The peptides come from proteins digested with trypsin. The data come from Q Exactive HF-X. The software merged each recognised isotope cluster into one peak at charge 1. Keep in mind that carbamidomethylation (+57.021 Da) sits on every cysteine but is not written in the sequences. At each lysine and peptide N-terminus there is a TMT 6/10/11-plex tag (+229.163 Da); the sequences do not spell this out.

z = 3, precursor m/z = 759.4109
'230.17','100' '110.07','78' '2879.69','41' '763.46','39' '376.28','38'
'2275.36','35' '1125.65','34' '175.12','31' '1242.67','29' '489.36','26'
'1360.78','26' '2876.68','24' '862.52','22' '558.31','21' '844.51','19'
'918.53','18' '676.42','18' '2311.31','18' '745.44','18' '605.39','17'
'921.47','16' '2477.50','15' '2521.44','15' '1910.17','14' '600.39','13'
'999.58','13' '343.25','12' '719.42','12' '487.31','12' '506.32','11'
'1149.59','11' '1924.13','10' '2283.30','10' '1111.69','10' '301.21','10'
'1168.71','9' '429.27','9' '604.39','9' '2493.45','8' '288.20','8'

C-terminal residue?
Lysine, i.e. K.

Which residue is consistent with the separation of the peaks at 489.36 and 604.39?
The match is aspartate (D): gap 115.03, residue mass 115.03.

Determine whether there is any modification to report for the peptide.
No, none.

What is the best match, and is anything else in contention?
IYVASVHQDLSDDDIK
Conf.: 99%

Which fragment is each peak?
Imm-H 110.07, intact tag 230.17, b1 343.25, y1 376.28, y2 489.36, b2 506.32, y3 604.39, b3 605.39, b4 676.42, y4 719.42, b5-18 745.44, b5 763.46, b6-18 844.51, b6 862.52, y6 921.47, b7 999.58, y8 1149.59, b9 1242.67

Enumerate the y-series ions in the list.
y1, y2, y3, y4, y6 and y8.

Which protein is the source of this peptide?
Poly(U)-binding-splicing factor PUF60 (PUF60, Q9UHX1), residues 228 to 243.

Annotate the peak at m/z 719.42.
That peak, m/z 719.42, is y4: the last 4 residues (DDIK), charge 1+.

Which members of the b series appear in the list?
b1, b2, b3, b4, b5, b6, b7 and b9.